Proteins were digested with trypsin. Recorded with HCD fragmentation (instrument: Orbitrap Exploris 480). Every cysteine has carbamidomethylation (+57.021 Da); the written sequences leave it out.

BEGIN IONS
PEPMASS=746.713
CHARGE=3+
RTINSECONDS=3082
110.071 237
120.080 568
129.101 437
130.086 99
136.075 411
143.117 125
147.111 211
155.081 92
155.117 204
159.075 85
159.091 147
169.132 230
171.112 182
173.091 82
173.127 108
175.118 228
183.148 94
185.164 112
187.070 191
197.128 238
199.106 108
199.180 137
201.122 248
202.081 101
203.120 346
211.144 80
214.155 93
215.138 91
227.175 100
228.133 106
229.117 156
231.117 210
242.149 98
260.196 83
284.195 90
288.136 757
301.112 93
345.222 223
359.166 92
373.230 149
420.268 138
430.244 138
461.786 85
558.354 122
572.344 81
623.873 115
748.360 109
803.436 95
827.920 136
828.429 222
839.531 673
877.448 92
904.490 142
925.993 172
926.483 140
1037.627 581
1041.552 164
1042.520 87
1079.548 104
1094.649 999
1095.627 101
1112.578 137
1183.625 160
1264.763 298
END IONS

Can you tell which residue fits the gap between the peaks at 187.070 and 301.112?
The spacing comes out at 114.042. That corresponds to asparagine (N), residue mass 114.043.

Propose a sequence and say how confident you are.
ADNSPVTAADIAAHTVIMDGLR
Est. probability: 0.99

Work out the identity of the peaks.
- imm(H), 110.07
- a2, 159.08
- y1, 175.12
- b2, 187.07
- b3, 301.11
- y3, 345.22
- y7, 803.44
- y16(2+), 827.92
- y16(2+) isotope, 828.43
- y17(2+), 877.45
- y8, 904.49
- y18(2+), 925.99
- y9, 1041.55
- y10, 1112.58
- y11, 1183.63